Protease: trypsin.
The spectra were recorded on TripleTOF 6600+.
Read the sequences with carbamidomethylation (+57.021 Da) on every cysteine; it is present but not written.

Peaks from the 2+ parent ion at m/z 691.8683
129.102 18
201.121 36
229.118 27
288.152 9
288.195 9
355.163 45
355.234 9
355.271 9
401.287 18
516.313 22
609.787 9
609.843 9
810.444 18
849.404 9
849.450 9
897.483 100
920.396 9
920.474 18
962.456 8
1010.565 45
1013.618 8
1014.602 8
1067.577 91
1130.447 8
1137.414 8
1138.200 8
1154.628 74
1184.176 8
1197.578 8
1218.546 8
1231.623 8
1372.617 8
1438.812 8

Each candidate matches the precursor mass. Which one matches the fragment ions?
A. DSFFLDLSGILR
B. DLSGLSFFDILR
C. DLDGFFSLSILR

The answer is B.

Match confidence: almost certain, 99%
Ion assignments:
201.12	a2
229.12	b2
288.15	a3
355.16	b4-H2O
401.29	y3
516.31	y4
810.44	y6
849.40	b8-H2O
897.48	y7
1010.57	y8
1067.58	y9
1154.63	y10